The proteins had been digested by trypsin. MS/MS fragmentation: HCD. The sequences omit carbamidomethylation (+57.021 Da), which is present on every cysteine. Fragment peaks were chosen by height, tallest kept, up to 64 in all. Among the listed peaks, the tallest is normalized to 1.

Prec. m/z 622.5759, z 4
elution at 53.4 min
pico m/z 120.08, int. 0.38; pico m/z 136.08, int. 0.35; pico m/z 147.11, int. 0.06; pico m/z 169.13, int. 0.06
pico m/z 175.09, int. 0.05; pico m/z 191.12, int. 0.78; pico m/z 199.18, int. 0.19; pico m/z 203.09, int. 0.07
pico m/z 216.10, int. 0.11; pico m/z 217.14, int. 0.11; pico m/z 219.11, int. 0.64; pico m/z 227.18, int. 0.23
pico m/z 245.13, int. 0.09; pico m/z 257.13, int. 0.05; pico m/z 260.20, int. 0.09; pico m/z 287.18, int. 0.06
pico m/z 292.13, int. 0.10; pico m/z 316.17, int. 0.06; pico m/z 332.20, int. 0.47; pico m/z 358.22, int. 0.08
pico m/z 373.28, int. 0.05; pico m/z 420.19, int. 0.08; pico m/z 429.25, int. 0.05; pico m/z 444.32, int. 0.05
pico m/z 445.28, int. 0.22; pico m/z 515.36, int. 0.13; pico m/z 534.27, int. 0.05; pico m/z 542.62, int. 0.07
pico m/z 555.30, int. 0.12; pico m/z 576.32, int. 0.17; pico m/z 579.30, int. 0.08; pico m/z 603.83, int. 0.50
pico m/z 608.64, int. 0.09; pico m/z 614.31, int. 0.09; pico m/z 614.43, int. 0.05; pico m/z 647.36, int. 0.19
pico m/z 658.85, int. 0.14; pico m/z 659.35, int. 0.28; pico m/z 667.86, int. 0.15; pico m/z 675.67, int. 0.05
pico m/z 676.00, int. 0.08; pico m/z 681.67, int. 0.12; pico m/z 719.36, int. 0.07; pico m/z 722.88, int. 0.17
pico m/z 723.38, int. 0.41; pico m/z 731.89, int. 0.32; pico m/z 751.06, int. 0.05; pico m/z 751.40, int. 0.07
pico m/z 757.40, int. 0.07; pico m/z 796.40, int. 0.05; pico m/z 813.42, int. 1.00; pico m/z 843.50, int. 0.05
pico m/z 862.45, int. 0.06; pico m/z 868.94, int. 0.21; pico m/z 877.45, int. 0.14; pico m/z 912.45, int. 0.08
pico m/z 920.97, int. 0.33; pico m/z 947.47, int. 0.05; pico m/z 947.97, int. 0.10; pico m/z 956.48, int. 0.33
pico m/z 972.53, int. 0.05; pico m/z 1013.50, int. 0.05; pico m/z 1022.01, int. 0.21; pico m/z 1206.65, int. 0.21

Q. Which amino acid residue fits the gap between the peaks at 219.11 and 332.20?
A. Delta = 113.09; match: leucine or isoleucine (L/I) (residue mass 113.08).

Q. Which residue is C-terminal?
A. The residue is lysine (K).

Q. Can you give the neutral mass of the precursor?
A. It comes to 2486.274 Da, via (m/z − 1.00728) × 4.

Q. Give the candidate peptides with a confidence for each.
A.
1. AFLLMASQYQQPHENDVAALLK | 99%

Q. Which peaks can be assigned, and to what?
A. y14^2 at 813.42, a2 at 191.12, b2 at 219.11, y11^2 at 603.83, b3 at 332.20, y13-17^2 at 723.38, F immonium at 120.08, Y immonium at 136.08, y16^2 at 920.97, y17^2 at 956.48, y13^2 at 731.89, y12-17^2 at 659.35, int(LL) at 227.18, b4 at 445.28, y18^2 at 1022.01, y11 at 1206.65, y15-17^2 at 868.94, int(LL-28) at 199.18, b6 at 647.36, b5 at 576.32, y13-18^2 at 722.88, y12^2 at 667.86, y12-18^2 at 658.85, y15^2 at 877.45, y5 at 515.36, y18^3 at 681.67, y10^2 at 555.30, int(SQ) at 216.10, int(LM-28) at 217.14, y17-17^2 at 947.97, int(QY) at 292.13, y2 at 260.20, y16^3 at 614.31, int(LM) at 245.13, y16-17^2 at 912.45, int(LLM) at 358.22, int(QYQ) at 420.19, y14^3 at 542.62, y19^3 at 719.36, int(MA) at 203.09, int(LMA) at 316.17, b8 at 862.45, y1 at 147.11, int(MA-28) at 175.09, int(QQ) at 257.13, y6 at 614.43, y4 at 444.32, y17-18^2 at 947.47, int(LLMA) at 429.25, y9 at 972.53, y3 at 373.28, y8 at 843.50

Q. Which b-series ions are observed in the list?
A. b2, b3, b4, b5, b6 and b8.